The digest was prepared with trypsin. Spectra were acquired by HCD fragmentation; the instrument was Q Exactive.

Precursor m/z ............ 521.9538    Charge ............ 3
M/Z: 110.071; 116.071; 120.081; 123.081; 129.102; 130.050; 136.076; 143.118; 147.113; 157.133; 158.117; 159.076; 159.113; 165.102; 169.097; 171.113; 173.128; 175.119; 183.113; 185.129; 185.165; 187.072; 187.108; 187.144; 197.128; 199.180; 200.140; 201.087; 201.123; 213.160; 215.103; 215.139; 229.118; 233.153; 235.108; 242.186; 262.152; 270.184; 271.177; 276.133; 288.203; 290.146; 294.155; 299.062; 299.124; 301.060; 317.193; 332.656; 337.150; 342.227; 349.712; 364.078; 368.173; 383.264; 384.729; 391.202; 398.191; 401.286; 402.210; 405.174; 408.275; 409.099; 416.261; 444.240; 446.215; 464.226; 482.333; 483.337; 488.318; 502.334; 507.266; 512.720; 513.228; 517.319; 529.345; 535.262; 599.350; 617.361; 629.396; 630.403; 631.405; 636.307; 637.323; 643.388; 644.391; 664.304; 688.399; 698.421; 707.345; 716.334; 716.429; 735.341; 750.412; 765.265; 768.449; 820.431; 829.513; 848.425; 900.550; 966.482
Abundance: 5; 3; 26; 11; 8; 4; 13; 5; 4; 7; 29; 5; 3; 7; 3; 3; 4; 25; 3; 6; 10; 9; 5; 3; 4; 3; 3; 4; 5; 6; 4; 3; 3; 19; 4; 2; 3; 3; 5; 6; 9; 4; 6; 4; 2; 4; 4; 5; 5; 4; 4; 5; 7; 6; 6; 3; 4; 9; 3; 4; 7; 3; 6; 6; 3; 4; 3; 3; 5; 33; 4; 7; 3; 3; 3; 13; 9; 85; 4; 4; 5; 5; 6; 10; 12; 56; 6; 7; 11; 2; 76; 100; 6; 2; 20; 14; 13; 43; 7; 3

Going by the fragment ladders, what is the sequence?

Precursor: m/z 521.9538; charge: 3+; neutral mass: 1562.840 Da.

The y ladder begins at 19.018 (water plus a proton) and is read from the C-terminus:
y1 175.119: +156.101 = R
y2 288.203: +113.084 = L/I
y3 401.286: +113.083 = L/I
y4 502.334: +101.048 = T
y5 617.361: +115.027 = D
y6 716.429: +99.068 = V
y7 829.513: +113.084 = L/I
y8 900.550: +71.037 = A
Between the last y ion and the whole peptide (MH+): 663.30 = an open gap

Stepping through the b ions from the N-terminus, beginning from a proton (1.007):
b? 464.226: +463.219 = an open gap
b? 535.262: +71.036 = A
b? 664.304: +129.042 = E
b? 735.341: +71.037 = A
b? 848.425: +113.084 = L/I

So far the sequence reads (463.219 Da)AEALVDTLLR, with masses in place of the unread parts. Leu and Ile weigh the same, so both are written L.

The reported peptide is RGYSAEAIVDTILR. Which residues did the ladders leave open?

RGYS weighs 463.218, for the gap of 463.219.
Total: 1562.842 Da calculated, 1562.840 Da from the precursor.

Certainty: confident
Interpreted peaks: 735.341 = b7+, 617.361 = y5+, 716.429 = y6+, 664.304 = b6+, 848.425 = b8+, 502.334 = y4+, 175.119 = y1+, 820.431 = a8+, 535.262 = b5+, 136.076 = Y immonium, 829.513 = y7+, 707.345 = a7+, 185.165 = internal IV-CO, 401.286 = y3+, 599.350 = y5-H2O+, 288.203 = y2+, 157.133 = internal AI-CO, 900.550 = y8+, 368.173 = b7++, 698.421 = y6-H2O+, 185.129 = internal AI, 213.160 = internal IV, 187.108 = internal VD-CO, 636.307 = a6+, 271.177 = y2-NH3+, 159.076 = internal SA, 332.656 = b6++, 197.128 = internal TI-H2O, 215.103 = internal VD, 349.712 = y6-H2O++, 464.226 = b4+, 201.087 = internal AE, 507.266 = a5+, 187.144 = internal TI-CO, 446.215 = b4-H2O+, 215.139 = internal TI